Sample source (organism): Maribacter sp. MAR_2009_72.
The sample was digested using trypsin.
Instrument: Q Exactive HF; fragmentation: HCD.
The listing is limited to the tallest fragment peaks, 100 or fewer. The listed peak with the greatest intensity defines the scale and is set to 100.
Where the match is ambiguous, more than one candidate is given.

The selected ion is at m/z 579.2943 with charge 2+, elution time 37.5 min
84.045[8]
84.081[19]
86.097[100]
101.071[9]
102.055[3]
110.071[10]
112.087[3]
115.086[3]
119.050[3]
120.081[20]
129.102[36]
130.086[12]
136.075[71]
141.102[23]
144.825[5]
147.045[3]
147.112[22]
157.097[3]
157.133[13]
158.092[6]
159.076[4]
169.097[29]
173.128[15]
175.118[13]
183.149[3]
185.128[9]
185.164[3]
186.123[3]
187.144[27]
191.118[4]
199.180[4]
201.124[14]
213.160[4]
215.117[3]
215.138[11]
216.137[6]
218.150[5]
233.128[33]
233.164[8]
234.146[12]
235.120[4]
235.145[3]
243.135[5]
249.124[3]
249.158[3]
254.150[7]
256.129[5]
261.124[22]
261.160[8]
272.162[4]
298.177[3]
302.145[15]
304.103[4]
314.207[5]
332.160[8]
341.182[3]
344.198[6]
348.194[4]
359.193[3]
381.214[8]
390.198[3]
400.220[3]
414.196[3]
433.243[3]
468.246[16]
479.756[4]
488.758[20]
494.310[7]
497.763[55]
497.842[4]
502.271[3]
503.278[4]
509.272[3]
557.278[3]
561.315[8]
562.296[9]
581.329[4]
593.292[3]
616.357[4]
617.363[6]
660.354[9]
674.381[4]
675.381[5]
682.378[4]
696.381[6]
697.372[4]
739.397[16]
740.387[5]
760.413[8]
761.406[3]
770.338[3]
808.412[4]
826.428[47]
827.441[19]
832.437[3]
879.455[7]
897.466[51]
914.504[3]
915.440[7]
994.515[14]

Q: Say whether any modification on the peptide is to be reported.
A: Nope.

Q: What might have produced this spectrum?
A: YPASGTISFSK
ID confidence: 99%

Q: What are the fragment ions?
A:
84.081: Imm-K-NH3
86.097: Imm-L/I
120.081: Imm-F
129.102: y1-H2O
130.086: y1-NH3
136.075: Imm-Y
141.102: int. PA-CO
147.112: y1
159.076: int. AS
169.097: int. PA
173.128: int. IS-CO
187.144: int. TI-CO
201.124: int. IS
215.138: int. TI
216.137: y2-H2O
233.128: a2
234.146: y2
254.150: int. GTI-H2O
256.129: int. PAS
261.124: b2
272.162: int. GTI
332.160: b3
348.194: int. ISF
359.193: int. SGTI
381.214: y3
414.196: int. PASGT
468.246: y4
488.758: y10-H2O 2+
497.763: y10 2+
581.329: y5
682.378: y6
739.397: y7
808.412: y8-H2O
826.428: y8
879.455: y9-H2O
897.466: y9
994.515: y10

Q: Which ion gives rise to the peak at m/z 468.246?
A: The ion y4 accounts for m/z 468.246: the last 4 residues (SFSK), charge 1+.

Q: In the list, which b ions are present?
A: b2 and b3.